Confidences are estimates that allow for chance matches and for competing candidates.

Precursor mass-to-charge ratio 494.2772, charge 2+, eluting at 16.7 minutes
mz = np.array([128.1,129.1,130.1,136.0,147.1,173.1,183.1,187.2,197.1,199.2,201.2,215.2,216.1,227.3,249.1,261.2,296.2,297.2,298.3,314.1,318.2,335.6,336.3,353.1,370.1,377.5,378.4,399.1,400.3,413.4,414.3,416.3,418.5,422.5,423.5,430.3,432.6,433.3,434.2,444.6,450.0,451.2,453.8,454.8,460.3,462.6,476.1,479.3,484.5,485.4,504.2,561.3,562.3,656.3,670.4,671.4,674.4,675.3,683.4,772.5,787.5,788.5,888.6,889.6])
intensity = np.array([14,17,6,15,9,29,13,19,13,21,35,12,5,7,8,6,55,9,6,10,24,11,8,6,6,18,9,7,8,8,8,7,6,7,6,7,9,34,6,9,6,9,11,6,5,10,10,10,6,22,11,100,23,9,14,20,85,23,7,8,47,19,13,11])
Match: VTIIGAN[Deamidated]GNK, probability 98%
Modifications: deamidation on N7
Precursor error: +0.2 ppm
Explained intensity: 60%
Cleavages seen: 9 of 9
Protein match: SpoIID/LytB domain protein (Ccel_0527, B8I6L7)
Protein positions: 482-491
Order not fixed by the main ion series: none
Fragment matches:
mz,ion
147.1,y1 +K
261.2,y2 +N
318.2,y3 +G
433.3,y4 +N[Deamidated]
504.2,y5 +A
561.3,y6 +G
674.4,y7 +I
787.5,y8 +I
888.6,y9 +T
201.2,b2 +VT
314.1,b3 +I
670.4,b7
129.1,y1-H2O
416.3,y4-NH3
183.1,b2-H2O
296.2,b3-H2O
173.1,a2
485.4,precursor-H2O²⁺
434.2,y4+i
562.3,y6+i
675.3,y7+i
788.5,y8+i

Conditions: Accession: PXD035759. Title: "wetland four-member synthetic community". A four-species synthetic wetland community (cellulolytic fermenter, sulfate reducer, hydrogenotrophic and acetoclastic methanogens) was grown on cellulose for 7 days, with or without daily sulfate addition, to study cross-feeding and the response to sulfate intrusion. Cell pellets lysed in SDS/DTT buffer at 60 °C, TCA/acetone precipitation, filter-aided sample preparation with Trypsin/LysC digestion; 2D-LC-MS/MS, label-free, on an Orbitrap instrument. The sample: organism: Ruminiclostridium cellulolyticum + Desulfovibrio vulgaris + Methanospirillum hungatei + Methanosaeta concilii; strain: H10 + Hildenborough + JF-1 + GP6; material: cells (quad-culture cell pellet); medium: modified VM medium with 10 g/L cellulose. Digestion of the proteins employed trypsin. Instrument: LTQ Orbitrap Elite; fragmentation: HCD. Fragments were measured at unit resolution, so match them within 0.5 m/z.